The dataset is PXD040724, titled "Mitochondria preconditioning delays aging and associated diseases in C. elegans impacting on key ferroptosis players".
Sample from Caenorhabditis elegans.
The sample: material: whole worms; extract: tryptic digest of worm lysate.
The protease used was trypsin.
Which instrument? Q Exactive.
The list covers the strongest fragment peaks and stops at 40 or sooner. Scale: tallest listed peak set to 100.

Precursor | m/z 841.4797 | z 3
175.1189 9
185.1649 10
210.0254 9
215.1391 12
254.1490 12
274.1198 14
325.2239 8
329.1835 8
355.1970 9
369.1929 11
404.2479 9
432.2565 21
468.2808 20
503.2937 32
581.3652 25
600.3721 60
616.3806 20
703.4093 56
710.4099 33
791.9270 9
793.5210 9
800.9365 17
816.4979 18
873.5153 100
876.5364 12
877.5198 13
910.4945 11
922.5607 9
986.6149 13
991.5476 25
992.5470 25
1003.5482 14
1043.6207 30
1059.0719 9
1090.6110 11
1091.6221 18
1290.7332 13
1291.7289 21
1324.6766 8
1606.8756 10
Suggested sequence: LVPGVTLIEPTSGNTGIGLSLASAVR 0.90
Modifications: none; Elemental formula: C111H192N30O36; Calculated mass: 2521.4116 Da; Precursor error: +2.3 ppm; Share of listed intensity explained: 55%; Observed mass: 2521.417 Da; Order taken from the database: L1-I8, P10-T15, G16-I17, S23-V25
What each peak is:
175.1189 9 y1
185.1649 10 a2
210.0254 9 ?
215.1391 12 int. TL
254.1490 12 int. VPG
274.1198 14 ?
325.2239 8 ?
329.1835 8 int. TGIG
355.1970 9 int. PGVT
369.1929 11 ?
404.2479 9 ?
432.2565 21 y4
468.2808 20 int. PGVTL
503.2937 32 y5
581.3652 25 int. PGVTLI
600.3721 60 ?
616.3806 20 y6
703.4093 56 y7
710.4099 33 ?
791.9270 9 y17-18^2
793.5210 9 b8
800.9365 17 y17^2
816.4979 18 y8
873.5153 100 y9
876.5364 12 ?
877.5198 13 ?
910.4945 11 ?
922.5607 9 b9
986.6149 13 ?
991.5476 25 ?
992.5470 25 ?
1003.5482 14 ?
1043.6207 30 y11
1059.0719 9 ?
1090.6110 11 ?
1091.6221 18 ?
1290.7332 13 ?
1291.7289 21 ?
1324.6766 8 ?
1606.8756 10 ?
Likely interfering peptide: WSLQSVNVSDISLVDYIPVKEK, 3+, precursor 840.45. Ions: b2 274.1198, y3 404.2479, y5 600.3721, y8 991.5476, y9 1090.6110, y11 1290.7332